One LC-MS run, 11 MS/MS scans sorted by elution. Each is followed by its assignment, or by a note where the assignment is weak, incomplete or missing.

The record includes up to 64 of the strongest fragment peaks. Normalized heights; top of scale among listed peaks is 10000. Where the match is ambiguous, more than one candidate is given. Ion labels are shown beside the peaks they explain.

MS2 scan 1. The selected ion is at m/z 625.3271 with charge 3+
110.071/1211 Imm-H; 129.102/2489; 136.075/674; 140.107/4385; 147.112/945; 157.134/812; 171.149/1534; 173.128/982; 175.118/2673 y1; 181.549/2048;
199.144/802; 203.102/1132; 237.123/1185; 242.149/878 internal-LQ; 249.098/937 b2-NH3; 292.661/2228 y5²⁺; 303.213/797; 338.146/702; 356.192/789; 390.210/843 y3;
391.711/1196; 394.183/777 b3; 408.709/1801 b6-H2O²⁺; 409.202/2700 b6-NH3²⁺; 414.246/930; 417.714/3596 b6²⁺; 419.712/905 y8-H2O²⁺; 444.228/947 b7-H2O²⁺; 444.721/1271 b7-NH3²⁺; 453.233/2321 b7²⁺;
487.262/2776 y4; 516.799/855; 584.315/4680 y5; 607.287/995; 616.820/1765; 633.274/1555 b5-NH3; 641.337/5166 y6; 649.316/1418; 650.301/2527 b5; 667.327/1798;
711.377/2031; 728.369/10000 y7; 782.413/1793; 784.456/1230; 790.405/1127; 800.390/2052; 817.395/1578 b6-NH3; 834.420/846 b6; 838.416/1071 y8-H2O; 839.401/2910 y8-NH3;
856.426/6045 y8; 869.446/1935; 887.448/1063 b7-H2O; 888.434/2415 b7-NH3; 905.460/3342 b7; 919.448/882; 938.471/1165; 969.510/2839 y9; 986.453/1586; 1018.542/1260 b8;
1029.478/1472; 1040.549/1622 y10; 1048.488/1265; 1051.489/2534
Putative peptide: QHQQQK[Propionyl]ALQSGPPQSR, 90%

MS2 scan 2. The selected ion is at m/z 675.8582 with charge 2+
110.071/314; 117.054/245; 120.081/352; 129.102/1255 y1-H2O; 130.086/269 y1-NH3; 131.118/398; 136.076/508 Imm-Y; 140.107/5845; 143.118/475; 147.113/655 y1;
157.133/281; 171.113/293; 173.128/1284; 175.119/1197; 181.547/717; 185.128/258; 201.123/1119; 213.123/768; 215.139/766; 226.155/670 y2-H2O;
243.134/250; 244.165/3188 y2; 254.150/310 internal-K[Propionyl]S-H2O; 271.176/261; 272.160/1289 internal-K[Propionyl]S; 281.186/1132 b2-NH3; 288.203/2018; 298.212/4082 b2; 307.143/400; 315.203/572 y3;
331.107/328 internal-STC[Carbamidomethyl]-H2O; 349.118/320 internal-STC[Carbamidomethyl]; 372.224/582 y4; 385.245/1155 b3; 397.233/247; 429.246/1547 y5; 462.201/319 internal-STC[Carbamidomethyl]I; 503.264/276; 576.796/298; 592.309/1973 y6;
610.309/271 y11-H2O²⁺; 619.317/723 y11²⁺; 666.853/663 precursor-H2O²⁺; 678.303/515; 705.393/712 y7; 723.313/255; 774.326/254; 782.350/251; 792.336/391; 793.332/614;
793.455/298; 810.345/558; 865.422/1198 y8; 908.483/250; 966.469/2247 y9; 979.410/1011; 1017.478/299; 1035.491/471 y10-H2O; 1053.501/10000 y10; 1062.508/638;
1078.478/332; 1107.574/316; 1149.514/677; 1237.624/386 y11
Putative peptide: LK[Propionyl]STC[Carbamidomethyl]IYGGAPK, 90%

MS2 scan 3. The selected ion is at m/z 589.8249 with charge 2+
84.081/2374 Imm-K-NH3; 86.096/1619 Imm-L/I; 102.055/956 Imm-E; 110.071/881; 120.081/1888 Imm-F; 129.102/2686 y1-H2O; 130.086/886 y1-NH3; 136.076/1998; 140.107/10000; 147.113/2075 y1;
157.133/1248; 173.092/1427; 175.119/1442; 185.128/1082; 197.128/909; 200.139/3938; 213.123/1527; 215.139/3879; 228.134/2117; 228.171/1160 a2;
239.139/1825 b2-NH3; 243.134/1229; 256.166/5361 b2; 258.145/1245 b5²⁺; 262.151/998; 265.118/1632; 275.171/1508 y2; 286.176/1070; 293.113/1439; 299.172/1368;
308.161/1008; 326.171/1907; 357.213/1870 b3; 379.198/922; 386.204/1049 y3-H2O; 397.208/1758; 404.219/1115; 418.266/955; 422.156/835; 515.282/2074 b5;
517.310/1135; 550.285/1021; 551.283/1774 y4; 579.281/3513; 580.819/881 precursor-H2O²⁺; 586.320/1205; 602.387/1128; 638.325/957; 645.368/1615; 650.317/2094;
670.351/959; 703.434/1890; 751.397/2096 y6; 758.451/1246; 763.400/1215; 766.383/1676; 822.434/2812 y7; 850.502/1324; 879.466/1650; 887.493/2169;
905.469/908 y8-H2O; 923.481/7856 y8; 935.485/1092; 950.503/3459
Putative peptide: AK[Propionyl]TASLFEQK, 90%

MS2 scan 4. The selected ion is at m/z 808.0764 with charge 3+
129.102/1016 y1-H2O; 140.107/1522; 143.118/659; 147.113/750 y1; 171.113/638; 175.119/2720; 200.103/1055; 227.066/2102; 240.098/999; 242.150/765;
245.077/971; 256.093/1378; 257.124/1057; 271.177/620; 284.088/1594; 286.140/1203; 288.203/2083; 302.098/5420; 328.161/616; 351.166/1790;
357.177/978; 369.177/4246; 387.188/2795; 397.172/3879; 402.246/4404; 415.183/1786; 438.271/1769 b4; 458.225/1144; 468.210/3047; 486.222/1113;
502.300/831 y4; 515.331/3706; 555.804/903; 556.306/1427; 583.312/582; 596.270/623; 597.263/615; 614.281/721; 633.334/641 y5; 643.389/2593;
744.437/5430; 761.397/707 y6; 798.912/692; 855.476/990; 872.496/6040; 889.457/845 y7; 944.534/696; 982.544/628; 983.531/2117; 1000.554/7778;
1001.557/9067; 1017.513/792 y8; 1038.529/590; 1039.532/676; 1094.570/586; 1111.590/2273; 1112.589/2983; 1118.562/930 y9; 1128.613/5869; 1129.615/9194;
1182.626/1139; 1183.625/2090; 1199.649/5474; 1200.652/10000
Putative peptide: GPVK[Propionyl]PTGGPGGGGTQTQQQMNQLK, 40%; or something unlisted, 60%

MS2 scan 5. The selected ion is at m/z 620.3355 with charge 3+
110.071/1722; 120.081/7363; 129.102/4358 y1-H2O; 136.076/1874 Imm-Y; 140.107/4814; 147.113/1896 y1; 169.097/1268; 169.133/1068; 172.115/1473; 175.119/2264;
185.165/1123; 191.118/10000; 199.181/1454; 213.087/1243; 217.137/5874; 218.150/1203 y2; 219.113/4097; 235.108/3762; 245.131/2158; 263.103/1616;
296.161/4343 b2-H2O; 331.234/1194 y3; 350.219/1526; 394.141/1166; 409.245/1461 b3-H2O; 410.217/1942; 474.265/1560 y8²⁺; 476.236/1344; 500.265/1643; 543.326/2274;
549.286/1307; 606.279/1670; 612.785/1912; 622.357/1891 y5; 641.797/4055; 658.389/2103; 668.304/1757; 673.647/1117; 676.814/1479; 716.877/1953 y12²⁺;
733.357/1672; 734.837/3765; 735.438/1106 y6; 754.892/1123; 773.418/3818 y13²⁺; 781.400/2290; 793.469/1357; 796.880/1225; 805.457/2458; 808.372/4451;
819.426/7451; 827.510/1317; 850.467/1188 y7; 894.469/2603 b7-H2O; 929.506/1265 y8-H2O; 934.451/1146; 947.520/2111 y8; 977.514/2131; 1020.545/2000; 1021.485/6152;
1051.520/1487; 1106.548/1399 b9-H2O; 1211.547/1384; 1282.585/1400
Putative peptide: EK[Propionyl]LAREEPDIYQIAK, 85%; or something unlisted, 15%

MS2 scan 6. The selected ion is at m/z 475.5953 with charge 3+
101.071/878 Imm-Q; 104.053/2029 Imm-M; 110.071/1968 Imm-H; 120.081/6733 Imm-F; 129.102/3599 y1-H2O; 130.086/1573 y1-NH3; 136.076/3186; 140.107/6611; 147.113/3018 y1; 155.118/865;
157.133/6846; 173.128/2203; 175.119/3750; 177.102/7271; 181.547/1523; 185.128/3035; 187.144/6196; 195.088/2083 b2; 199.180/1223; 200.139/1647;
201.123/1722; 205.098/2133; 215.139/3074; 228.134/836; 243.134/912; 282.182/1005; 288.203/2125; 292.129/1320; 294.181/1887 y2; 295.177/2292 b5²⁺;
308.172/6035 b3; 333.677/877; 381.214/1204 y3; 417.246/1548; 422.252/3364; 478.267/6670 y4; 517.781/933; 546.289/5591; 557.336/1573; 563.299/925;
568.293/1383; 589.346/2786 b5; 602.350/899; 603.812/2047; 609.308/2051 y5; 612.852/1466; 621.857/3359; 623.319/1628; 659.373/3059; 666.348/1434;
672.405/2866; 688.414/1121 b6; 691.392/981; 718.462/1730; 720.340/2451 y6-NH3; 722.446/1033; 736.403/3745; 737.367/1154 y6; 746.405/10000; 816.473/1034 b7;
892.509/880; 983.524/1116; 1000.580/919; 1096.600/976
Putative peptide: GHLPK[Propionyl]VQMPSFK, 90%

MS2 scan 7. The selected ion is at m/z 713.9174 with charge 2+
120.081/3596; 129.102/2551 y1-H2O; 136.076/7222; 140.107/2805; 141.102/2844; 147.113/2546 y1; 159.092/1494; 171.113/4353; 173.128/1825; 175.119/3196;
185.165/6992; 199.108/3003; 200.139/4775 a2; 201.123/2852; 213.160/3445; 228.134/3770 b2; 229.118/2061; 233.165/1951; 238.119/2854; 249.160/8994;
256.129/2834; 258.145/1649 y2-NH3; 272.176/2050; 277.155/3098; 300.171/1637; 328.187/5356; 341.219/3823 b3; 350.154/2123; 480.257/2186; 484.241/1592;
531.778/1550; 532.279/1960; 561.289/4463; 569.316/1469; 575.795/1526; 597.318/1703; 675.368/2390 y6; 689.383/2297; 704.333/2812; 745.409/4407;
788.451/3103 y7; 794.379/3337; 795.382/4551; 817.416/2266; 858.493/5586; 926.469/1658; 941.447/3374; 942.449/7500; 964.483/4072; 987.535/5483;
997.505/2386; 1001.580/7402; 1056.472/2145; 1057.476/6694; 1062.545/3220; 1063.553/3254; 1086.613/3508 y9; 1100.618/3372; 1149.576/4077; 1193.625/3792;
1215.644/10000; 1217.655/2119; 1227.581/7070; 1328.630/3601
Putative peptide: NLINK[Propionyl]LSVVDQK, 40%; or something unlisted, 60%

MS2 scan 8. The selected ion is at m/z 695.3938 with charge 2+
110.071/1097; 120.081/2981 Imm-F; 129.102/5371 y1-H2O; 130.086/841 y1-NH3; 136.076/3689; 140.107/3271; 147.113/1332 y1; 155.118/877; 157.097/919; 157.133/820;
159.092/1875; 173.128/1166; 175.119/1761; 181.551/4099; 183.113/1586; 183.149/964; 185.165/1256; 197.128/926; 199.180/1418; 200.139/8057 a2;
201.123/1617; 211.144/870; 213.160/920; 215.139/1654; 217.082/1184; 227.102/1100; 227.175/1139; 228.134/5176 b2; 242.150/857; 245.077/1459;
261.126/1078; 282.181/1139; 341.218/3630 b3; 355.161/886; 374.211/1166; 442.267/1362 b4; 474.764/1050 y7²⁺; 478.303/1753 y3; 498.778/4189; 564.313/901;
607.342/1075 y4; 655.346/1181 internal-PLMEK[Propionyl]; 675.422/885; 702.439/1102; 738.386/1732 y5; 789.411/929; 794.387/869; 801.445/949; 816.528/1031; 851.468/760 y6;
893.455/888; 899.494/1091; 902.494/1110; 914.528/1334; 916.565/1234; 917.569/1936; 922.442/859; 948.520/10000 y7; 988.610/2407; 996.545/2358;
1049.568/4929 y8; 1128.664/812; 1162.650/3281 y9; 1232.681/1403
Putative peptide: NLLTPLMEK[Propionyl]FK, 90%

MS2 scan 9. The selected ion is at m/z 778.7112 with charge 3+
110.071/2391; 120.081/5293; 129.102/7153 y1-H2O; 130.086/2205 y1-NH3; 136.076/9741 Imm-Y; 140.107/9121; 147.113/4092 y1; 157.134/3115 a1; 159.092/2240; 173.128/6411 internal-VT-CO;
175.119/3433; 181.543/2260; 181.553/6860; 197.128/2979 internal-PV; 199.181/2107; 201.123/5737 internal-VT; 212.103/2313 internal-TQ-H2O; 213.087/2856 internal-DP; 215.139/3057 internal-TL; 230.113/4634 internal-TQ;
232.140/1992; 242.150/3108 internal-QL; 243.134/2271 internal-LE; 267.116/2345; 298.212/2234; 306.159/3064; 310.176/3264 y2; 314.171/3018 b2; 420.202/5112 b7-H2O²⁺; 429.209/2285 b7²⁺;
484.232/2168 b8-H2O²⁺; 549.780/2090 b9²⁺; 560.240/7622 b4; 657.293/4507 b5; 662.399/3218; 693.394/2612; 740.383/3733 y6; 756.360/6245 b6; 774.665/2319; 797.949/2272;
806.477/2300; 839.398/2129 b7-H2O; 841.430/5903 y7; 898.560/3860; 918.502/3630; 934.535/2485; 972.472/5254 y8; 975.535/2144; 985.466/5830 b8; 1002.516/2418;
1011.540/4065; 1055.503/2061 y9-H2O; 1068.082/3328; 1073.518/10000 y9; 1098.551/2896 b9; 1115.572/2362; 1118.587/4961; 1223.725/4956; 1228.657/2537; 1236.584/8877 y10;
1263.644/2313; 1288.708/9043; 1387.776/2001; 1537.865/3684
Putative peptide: K[Propionyl]EMDPVTQLYTMTSTLEYK, 65%; or [Propionyl]-KEMDPVTQLYTMTSTLEYK, 25%

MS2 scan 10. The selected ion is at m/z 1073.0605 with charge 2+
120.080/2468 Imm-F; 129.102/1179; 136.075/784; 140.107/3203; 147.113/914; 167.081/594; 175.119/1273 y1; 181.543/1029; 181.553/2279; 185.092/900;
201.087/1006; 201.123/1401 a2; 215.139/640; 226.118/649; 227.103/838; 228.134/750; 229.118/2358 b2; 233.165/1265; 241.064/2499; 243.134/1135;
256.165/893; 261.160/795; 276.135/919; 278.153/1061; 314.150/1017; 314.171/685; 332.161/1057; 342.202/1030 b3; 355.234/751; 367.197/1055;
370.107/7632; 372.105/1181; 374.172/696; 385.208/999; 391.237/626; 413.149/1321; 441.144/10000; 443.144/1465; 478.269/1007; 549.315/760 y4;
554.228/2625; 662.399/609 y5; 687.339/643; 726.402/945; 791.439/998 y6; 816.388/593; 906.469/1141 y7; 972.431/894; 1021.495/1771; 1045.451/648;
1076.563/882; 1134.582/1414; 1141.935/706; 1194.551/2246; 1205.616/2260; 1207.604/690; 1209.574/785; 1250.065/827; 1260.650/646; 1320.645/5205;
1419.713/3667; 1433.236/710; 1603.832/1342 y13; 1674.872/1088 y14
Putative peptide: VELEAK[Carbamidomethyl]VDALNDEINFLR, 55%; or VELEAKVD[Carbamidomethyl]ALNDEINFLR, 10%; or something unlisted, 35%

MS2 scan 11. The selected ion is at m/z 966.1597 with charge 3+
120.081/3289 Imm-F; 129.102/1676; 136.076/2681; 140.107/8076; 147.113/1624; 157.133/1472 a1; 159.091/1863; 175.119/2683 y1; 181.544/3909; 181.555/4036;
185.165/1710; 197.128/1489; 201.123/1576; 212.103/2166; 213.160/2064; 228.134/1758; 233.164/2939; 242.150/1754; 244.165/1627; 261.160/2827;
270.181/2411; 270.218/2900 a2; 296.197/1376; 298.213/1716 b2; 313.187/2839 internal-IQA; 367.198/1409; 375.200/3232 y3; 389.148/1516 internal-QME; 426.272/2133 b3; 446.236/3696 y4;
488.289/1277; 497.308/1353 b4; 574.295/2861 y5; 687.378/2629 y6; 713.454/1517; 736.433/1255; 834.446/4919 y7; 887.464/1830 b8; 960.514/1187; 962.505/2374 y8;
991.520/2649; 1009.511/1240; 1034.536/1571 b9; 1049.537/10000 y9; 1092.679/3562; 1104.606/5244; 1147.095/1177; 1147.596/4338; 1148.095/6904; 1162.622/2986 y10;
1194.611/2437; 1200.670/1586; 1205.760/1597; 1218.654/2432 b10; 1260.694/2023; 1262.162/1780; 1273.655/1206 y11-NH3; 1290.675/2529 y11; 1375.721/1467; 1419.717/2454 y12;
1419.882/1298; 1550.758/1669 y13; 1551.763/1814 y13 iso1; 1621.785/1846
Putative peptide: K[Propionyl]IQASTMAFK[Propionyl]QMEQISQFLQAAER, 80%; or [Propionyl]-KIQASTMAFK[Propionyl]QMEQISQFLQAAER, 5%

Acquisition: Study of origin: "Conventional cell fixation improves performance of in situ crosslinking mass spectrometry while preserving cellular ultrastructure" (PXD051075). Species listed for the study: Escherichia coli and Homo sapiens. The sample: strain: A549; material: cells; treatment: no fixation; dose: 1 mM labeling reagent; time: 30 min labeling; medium: Ham's F-12K with 10% FBS. Peptides were produced with trypsin as the protease. Fragmentation by HCD; spectra measured on Orbitrap Eclipse.